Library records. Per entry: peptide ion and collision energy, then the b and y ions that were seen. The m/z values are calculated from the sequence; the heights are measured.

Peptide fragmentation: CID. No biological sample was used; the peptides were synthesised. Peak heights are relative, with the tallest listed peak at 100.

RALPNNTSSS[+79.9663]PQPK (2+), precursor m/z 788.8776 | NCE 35
m/z=244.166; RelativeIntensity=46; id=y2
m/z=341.230; RelativeIntensity=23; id=b3
m/z=469.277; RelativeIntensity=100; id=y4
m/z=471.244; RelativeIntensity=3; id=b9++
m/z=552.325; RelativeIntensity=11; id=b5
m/z=554.743; RelativeIntensity=1; id=b10++
m/z=570.240; RelativeIntensity=3; id=y10++
m/z=603.269; RelativeIntensity=2; id=b11++
m/z=618.766; RelativeIntensity=6; id=y11++
m/z=636.275; RelativeIntensity=5; id=y5
m/z=666.368; RelativeIntensity=11; id=b6
m/z=667.298; RelativeIntensity=15; id=b12++
m/z=675.308; RelativeIntensity=2; id=y12++
m/z=723.307; RelativeIntensity=11; id=y6
m/z=767.416; RelativeIntensity=12; id=b7
m/z=810.339; RelativeIntensity=4; id=y7
m/z=854.448; RelativeIntensity=11; id=b8
m/z=911.387; RelativeIntensity=5; id=y8
m/z=941.480; RelativeIntensity=10; id=b9
m/z=1025.430; RelativeIntensity=2; id=y9
m/z=1108.478; RelativeIntensity=6; id=b10
m/z=1139.473; RelativeIntensity=2; id=y10
m/z=1236.526; RelativeIntensity=29; id=y11
m/z=1333.590; RelativeIntensity=50; id=b12
m/z=1349.610; RelativeIntensity=5; id=y12
m/z=1430.642; RelativeIntensity=4; id=b13

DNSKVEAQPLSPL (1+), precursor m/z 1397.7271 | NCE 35
m/z=526.324; RelativeIntensity=10; id=y5
m/z=544.273; RelativeIntensity=6; id=b5
m/z=654.382; RelativeIntensity=8; id=y6
m/z=673.315; RelativeIntensity=8; id=b6
m/z=725.419; RelativeIntensity=5; id=y7
m/z=744.352; RelativeIntensity=6; id=b7
m/z=854.462; RelativeIntensity=19; id=y8
m/z=872.411; RelativeIntensity=51; id=b8
m/z=953.530; RelativeIntensity=3; id=y9
m/z=969.464; RelativeIntensity=3; id=b9
m/z=1081.625; RelativeIntensity=3; id=y10
m/z=1082.548; RelativeIntensity=27; id=b10
m/z=1168.657; RelativeIntensity=8; id=y11
m/z=1169.580; RelativeIntensity=100; id=b11
m/z=1266.632; RelativeIntensity=4; id=b12
m/z=1282.700; RelativeIntensity=23; id=y12

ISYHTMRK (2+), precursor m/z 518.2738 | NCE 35
m/z=201.123; RelativeIntensity=9; id=b2
m/z=251.126; RelativeIntensity=3; id=b4++
m/z=268.155; RelativeIntensity=1; id=y4++
m/z=301.650; RelativeIntensity=10; id=b5++
m/z=303.214; RelativeIntensity=6; id=y2
m/z=336.684; RelativeIntensity=18; id=y5++
m/z=364.187; RelativeIntensity=2; id=b3
m/z=367.171; RelativeIntensity=1; id=b6++
m/z=418.216; RelativeIntensity=90; id=y6++
m/z=434.254; RelativeIntensity=25; id=y3
m/z=445.221; RelativeIntensity=47; id=b7++
m/z=461.732; RelativeIntensity=100; id=y7++
m/z=501.246; RelativeIntensity=80; id=b4
m/z=535.302; RelativeIntensity=57; id=y4
m/z=602.293; RelativeIntensity=11; id=b5
m/z=672.361; RelativeIntensity=47; id=y5
m/z=733.334; RelativeIntensity=6; id=b6
m/z=835.424; RelativeIntensity=20; id=y6
m/z=889.435; RelativeIntensity=8; id=b7
m/z=922.456; RelativeIntensity=6; id=y7

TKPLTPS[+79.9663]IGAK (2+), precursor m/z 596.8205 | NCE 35
m/z=230.150; RelativeIntensity=38; id=b2
m/z=275.171; RelativeIntensity=3; id=y3
m/z=327.203; RelativeIntensity=1; id=b3
m/z=388.255; RelativeIntensity=6; id=y4
m/z=433.723; RelativeIntensity=19; id=y8++
m/z=440.287; RelativeIntensity=5; id=b4
m/z=459.738; RelativeIntensity=2; id=b8++
m/z=482.249; RelativeIntensity=24; id=y9++
m/z=488.249; RelativeIntensity=3; id=b9++
m/z=523.768; RelativeIntensity=7; id=b10++
m/z=541.334; RelativeIntensity=19; id=b5
m/z=546.297; RelativeIntensity=3; id=y10++
m/z=555.254; RelativeIntensity=5; id=y5
m/z=652.307; RelativeIntensity=20; id=y6
m/z=753.354; RelativeIntensity=7; id=y7
m/z=805.386; RelativeIntensity=2; id=b7
m/z=866.438; RelativeIntensity=16; id=y8
m/z=918.470; RelativeIntensity=5; id=b8
m/z=963.491; RelativeIntensity=100; id=y9
m/z=1046.528; RelativeIntensity=3; id=b10

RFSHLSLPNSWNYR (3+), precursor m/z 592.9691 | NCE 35
m/z=264.638; RelativeIntensity=6; id=b4++
m/z=321.180; RelativeIntensity=13; id=b5++
m/z=338.182; RelativeIntensity=2; id=y2
m/z=364.696; RelativeIntensity=39; id=b6++
m/z=391.209; RelativeIntensity=2; id=b3
m/z=420.193; RelativeIntensity=1; id=y6++
m/z=421.238; RelativeIntensity=24; id=b7++
m/z=452.225; RelativeIntensity=5; id=y3
m/z=468.720; RelativeIntensity=100; id=y7++
m/z=469.764; RelativeIntensity=9; id=b8++
m/z=525.262; RelativeIntensity=18; id=y8++
m/z=526.785; RelativeIntensity=5; id=b9++
m/z=528.268; RelativeIntensity=25; id=b4
m/z=568.778; RelativeIntensity=2; id=y9++
m/z=570.301; RelativeIntensity=13; id=b10++
m/z=625.320; RelativeIntensity=4; id=y10++
m/z=638.305; RelativeIntensity=8; id=y4
m/z=641.352; RelativeIntensity=6; id=b5
m/z=720.363; RelativeIntensity=3; id=b12++
m/z=725.337; RelativeIntensity=12; id=y5
m/z=728.384; RelativeIntensity=12; id=b6
m/z=801.894; RelativeIntensity=2; id=b13++
m/z=810.900; RelativeIntensity=2; id=y13++
m/z=839.379; RelativeIntensity=10; id=y6
m/z=841.468; RelativeIntensity=56; id=b7
m/z=936.432; RelativeIntensity=78; id=y7
m/z=938.521; RelativeIntensity=5; id=b8
m/z=1049.516; RelativeIntensity=4; id=y8
m/z=1136.548; RelativeIntensity=6; id=y9

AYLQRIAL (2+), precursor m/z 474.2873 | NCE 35
m/z=203.139; RelativeIntensity=21; id=y2
m/z=235.108; RelativeIntensity=40; id=b2
m/z=316.223; RelativeIntensity=6; id=y3
m/z=348.192; RelativeIntensity=20; id=b3
m/z=357.237; RelativeIntensity=55; id=y6++
m/z=373.221; RelativeIntensity=8; id=b6++
m/z=408.740; RelativeIntensity=100; id=b7++
m/z=438.769; RelativeIntensity=10; id=y7++
m/z=600.383; RelativeIntensity=41; id=y5
m/z=632.352; RelativeIntensity=13; id=b5
m/z=713.467; RelativeIntensity=74; id=y6
m/z=745.436; RelativeIntensity=47; id=b6
m/z=816.473; RelativeIntensity=38; id=b7

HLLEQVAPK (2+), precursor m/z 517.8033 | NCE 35
m/z=244.166; RelativeIntensity=25; id=y2
m/z=251.150; RelativeIntensity=52; id=b2
m/z=315.203; RelativeIntensity=8; id=y3
m/z=360.706; RelativeIntensity=2; id=b6++
m/z=364.234; RelativeIntensity=5; id=b3
m/z=414.271; RelativeIntensity=2; id=y4
m/z=493.277; RelativeIntensity=5; id=b4
m/z=542.330; RelativeIntensity=7; id=y5
m/z=621.336; RelativeIntensity=5; id=b5
m/z=671.372; RelativeIntensity=19; id=y6
m/z=720.404; RelativeIntensity=10; id=b6
m/z=784.456; RelativeIntensity=100; id=y7
m/z=791.441; RelativeIntensity=38; id=b7
m/z=897.540; RelativeIntensity=24; id=y8